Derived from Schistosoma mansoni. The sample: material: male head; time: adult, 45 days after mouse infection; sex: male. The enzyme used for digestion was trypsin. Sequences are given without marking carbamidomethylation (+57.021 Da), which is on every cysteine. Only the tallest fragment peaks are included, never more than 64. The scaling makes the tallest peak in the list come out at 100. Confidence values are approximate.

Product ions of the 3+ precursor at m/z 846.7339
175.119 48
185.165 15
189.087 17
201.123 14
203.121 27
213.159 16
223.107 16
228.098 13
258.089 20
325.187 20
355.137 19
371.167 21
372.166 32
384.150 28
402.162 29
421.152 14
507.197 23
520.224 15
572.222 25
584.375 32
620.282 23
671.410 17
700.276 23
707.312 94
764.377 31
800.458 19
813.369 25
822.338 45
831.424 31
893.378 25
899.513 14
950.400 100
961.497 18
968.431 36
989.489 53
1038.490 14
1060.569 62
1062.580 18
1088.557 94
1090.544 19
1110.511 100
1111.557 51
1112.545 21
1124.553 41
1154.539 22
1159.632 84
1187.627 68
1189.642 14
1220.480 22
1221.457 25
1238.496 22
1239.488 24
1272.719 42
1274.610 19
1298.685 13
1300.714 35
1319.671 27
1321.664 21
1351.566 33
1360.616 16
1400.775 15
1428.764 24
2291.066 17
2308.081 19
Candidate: VMETFRPGAVVLQCGADSLCGDR
Conf.: near certain, 99%
Runners-up: n/a
Modifications: only the fixed ones
Chemical formula: C105H172N32O35S3
Mass error: -1.0 ppm
Bonds covered: 14 of 22
Observed mass: 2537.180 Da
Order not shown by the fragments: V1-M2, E3-R6, P7-A9, C20-D22
Explained peaks:
175.119 y1
507.197 y4
620.282 y5
707.312 y6
822.338 y7
893.378 y8
950.400 y9
1238.496 y11
1351.566 y12
2308.081 y21
1154.539 y21++
764.377 b6
989.489 b9
1088.557 b10
1187.627 b11
1300.714 b12
1428.764 b13
1220.480 y11-H2O
1221.457 y11-NH3
2291.066 y21-NH3
203.121 a2
961.497 a9
1159.632 a11
1272.719 a12
1400.775 a13
185.165 internal-VL-CO
201.123 internal-SL
213.159 internal-VL
325.187 internal-PGAV
Likely interfering peptide: QGWPCYVESPNILK/2 at m/z 845.91, with b3 372.166, y5 584.375, y6 671.410, y8 899.513, y9 1062.580, y11 1319.671